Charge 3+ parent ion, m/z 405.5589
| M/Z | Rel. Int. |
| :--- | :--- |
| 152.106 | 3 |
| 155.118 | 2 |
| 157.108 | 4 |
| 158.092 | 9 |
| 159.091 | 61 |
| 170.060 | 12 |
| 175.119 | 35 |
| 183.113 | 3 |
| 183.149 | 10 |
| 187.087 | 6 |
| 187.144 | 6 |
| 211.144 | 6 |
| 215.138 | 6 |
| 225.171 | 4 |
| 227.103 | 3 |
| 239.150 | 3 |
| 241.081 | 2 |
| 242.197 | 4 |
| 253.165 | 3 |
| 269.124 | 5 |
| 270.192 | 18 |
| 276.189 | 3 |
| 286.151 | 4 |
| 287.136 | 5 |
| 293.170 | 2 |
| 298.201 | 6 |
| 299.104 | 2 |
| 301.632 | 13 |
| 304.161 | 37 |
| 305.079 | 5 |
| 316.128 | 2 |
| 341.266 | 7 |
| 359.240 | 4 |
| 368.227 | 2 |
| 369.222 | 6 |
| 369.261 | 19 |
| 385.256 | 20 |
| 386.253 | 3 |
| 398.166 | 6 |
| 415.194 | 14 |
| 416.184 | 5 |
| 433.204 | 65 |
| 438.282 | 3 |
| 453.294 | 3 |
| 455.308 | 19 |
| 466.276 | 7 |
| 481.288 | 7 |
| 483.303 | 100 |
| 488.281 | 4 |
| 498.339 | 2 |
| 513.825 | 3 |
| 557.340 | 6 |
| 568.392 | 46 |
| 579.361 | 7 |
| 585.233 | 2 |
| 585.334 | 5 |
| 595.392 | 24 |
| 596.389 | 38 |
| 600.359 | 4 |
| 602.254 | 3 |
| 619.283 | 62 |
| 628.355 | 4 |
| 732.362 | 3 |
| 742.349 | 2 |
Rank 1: RLVNIWEER
Chance of being right: 99%
Modifications: none
Monoisotopic mass: 1213.6568 Da
Cleavages seen: 7 of 8
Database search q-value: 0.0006
Labelled peaks: 157.108 y_1-H2O, 158.092 y_1-NH3, 159.091 imm(W), 175.119 y_1, 242.197 a_2, 253.165 b_2-NH3, 270.192 b_2, 286.151 y_2-H2O, 287.136 y_2-NH3, 301.632 y_4-NH3²⁺, 304.161 y_2, 316.128 int. WE, 341.266 a_3, 369.261 b_3, 415.194 y_3-H2O, 433.204 y_3, 455.308 a_4, 466.276 b_4-NH3, 483.303 b_4, 568.392 a_5, 579.361 b_5-NH3, 596.389 b_5, 602.254 y_4-NH3, 619.283 y_4, 732.362 y_5

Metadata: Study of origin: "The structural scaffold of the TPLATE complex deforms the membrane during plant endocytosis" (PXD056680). Organism: Arabidopsis thaliana. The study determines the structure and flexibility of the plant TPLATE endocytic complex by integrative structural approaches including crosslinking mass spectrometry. Digestion of the proteins employed trypsin.